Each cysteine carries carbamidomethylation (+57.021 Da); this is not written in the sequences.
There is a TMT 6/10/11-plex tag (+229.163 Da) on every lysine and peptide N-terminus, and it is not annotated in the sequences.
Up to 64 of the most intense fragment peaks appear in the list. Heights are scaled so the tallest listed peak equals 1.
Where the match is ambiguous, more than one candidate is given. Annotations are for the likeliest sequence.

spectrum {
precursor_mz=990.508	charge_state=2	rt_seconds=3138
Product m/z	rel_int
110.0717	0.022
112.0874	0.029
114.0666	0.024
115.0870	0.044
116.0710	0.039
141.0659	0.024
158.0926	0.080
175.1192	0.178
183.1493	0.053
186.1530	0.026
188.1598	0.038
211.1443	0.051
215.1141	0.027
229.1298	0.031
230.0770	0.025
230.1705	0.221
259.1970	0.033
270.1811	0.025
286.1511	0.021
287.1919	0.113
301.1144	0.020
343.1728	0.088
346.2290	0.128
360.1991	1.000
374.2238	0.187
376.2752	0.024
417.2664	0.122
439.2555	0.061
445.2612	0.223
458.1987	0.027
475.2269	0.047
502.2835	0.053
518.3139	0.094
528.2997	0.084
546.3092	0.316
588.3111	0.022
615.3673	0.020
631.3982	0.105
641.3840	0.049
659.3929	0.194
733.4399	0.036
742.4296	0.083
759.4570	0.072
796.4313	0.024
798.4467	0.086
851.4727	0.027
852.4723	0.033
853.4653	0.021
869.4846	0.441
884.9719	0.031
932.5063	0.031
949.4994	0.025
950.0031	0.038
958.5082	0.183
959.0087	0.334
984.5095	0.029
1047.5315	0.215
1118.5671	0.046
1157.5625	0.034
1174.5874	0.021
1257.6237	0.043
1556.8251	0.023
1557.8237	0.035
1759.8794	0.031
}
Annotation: y1 +R 175.12; y4 +GGA 360.20; y5 +D 475.23; y6 +L 588.31; y8 +PL 798.45; y9 +A 869.48; y10 +D 984.51; y11 +W[Trp->Kynurenin] 1174.59; b1 +G 287.19; b2 +S 374.22; b3 +A 445.26; b4 +T 546.31; b5 +L 659.39; y1-NH3 158.09; y2-NH3 229.13; y3-NH3 286.15; y4-NH3 343.17; y5-NH3 458.20; y9-H2O 851.47; y11-NH3 1157.56; y12-CH4SO 1257.62; b4-H2O 528.30; b5-H2O 641.38; b6-CH4SO 742.43; b7-CH4SO 932.51; b8-CH4SO 1047.53; b9-CH4SO 1118.57; b13-CH4SO 1556.83; a1 259.20; a2 346.23; a3 417.27; a4 518.31; a5 631.40; prec-CH4SO++ 958.51; internal PL-CO 183.15; internal PL 211.14; internal DGG 230.08; internal DGGA 301.11; internal PLLD 439.26; Imm-R-NH3 112.09; tag ion 230.17; prec-CH4SO++ isotope 959.01; b13-CH4SO isotope 1557.82
Leading candidate: GSATLM[Oxidation]W[Trp->Kynurenin]DAPLLDGGAR
P(correct): 0.90
Modified residues: oxidation on M6 and oxidation to kynurenine on W7; Intensity explained: 89%; Backbone bonds with an ion: 13 of 16; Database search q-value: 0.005; Protein match: Titin (Ttn, A2ASS6); Location: 30252-30268; Measured neutral mass: 1979.001 Da; Order taken from the database: P10-L11, G14-A16

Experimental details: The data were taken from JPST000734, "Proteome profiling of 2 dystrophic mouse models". Sample origin: Mus musculus. Sample details: strain: C57BL/6 background; material: tibialis anterior muscle; health: mixed: healthy and Duchenne muscular dystrophy models; multiplexed genotypes: wild type, mdx, mdx52 (3 mice each); fraction: IEF fraction 27. The proteins were cleaved with trypsin. Instrument: Q Exactive (fragmentation by HCD).